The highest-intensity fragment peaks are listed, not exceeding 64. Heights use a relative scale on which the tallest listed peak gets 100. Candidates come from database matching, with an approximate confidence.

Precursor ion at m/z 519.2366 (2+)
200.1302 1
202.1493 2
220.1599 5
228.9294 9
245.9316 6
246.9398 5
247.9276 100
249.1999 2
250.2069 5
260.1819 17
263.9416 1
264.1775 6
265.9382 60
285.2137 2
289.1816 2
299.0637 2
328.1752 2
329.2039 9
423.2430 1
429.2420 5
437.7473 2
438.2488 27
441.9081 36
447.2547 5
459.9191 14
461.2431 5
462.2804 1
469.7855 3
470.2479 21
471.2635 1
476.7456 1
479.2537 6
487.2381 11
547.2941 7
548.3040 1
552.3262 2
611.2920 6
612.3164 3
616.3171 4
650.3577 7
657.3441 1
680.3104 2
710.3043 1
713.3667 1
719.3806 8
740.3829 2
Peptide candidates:
1. R[Label:13C(6)]PS[Phospho]PGEM[Oxidation]R[Label:13C(6)]: unlikely, 35%
2. something unlisted: likely, 65%
Precursor neutral mass: 1036.459 Da
Labelled peaks: 470.2479 precursor-H3PO4++, 260.1819 b2, 487.2381 precursor-CH4SO++, 329.2039 b3-H3PO4, 547.2941 y5-CH4SO, 611.2920 y5, 264.1775 y2-CH4SO, 612.3164 b6-H3PO4, 680.3104 y6-H3PO4, 328.1752 y2, 710.3043 b6

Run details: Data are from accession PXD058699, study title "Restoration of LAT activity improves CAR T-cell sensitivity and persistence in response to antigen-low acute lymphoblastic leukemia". The sample derives from Homo sapiens. Peptides were produced with trypsin as the protease. For these measurements the instrument was Q Exactive HF-X and fragmentation was done by HCD.